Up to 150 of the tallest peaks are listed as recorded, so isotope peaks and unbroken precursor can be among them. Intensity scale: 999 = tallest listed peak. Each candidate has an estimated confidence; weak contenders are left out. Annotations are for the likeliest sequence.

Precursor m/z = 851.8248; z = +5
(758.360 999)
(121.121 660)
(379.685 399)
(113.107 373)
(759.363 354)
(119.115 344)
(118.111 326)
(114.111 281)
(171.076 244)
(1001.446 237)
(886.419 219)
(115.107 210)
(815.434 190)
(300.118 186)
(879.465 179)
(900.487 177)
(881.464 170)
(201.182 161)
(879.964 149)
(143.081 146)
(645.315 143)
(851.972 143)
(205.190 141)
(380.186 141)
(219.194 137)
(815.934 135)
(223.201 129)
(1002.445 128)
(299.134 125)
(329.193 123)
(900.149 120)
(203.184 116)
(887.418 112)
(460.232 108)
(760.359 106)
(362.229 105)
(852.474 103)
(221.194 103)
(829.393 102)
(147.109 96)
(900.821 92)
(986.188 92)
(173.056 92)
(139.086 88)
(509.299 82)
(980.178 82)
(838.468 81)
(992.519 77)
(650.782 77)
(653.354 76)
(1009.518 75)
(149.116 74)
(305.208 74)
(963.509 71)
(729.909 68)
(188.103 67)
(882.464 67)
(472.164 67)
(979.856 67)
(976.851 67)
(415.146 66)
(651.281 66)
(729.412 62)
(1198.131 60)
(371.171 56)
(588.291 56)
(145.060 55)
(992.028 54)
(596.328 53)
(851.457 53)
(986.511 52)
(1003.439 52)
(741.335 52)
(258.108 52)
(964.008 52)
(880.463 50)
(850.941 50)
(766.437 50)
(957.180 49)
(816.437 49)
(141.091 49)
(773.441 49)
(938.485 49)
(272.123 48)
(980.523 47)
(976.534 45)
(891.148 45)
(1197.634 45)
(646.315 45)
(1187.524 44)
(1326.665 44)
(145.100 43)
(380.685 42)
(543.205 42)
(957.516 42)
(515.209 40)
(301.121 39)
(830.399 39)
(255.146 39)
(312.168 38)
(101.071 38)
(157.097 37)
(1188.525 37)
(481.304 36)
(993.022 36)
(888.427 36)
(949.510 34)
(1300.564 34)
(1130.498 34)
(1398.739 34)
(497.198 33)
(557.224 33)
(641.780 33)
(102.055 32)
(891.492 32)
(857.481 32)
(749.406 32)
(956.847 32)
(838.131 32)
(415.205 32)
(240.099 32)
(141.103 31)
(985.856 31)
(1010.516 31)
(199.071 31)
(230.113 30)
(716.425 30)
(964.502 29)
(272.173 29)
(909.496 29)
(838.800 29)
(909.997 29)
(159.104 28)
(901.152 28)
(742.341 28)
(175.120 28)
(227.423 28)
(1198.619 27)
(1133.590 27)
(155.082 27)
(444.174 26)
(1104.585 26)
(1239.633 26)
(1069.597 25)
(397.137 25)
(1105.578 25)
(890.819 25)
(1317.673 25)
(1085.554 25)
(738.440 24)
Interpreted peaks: 102.055 -> immonium E, 113.107 -> tag reporter, 114.111 -> tag reporter, 115.107 -> tag reporter, 118.111 -> tag reporter, 119.115 -> tag reporter, 121.121 -> tag reporter, 175.120 -> y_1, 255.146 -> y_2-NH3, 272.173 -> y_2, 312.168 -> y_3-NH3, 329.193 -> y_3, 362.229 -> b_1, 460.232 -> y_4, 557.224 -> y_11-NH3²⁺, 641.780 -> y_13-H2O²⁺, 650.782 -> y_13²⁺, 651.281 -> y_13²⁺+i, 956.847 -> b_22³⁺, 957.180 -> b_22³⁺+i, 957.516 -> b_22³⁺+2i, 985.856 -> b_23³⁺, 986.188 -> b_23³⁺+i, 1001.446 -> y_10, 1002.445 -> y_10+i, 1003.439 -> y_10+2i, 1085.554 -> b_26³⁺, 1130.498 -> y_11, 1187.524 -> y_12, 1188.525 -> y_12+i, 1300.564 -> y_13
Best hit: [iTRAQ8plex]-GYPGLDGAK[iTRAQ8plex]GEAGAPGVK[iTRAQ8plex]GESGSP[Oxidation]GENGSP[Oxidation]GP[Oxidation]MGPR (confidence 0.30); [iTRAQ8plex]-GYPGLDGAK[iTRAQ8plex]GEAGAPGVK[iTRAQ8plex]GESGSP[Oxidation]GENGSP[Oxidation]GPM[Oxidation]GPR (confidence 0.05); another sequence or form (confidence 0.65)
Too few site-determining ions to place the modification firmly.
Precursor neutral mass: 4254.088 Da

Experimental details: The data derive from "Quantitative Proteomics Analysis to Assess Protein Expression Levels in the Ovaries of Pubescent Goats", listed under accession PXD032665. This one is from Capra hircus. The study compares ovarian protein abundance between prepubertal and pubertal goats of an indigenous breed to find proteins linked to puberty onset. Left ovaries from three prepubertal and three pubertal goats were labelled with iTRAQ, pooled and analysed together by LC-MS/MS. Sample conditions: strain: Anhui white goat; material: ovary; itraq mix: prepubertal and pubertal ovaries. Digestion enzyme: trypsin. The spectra were recorded on Q Exactive HF.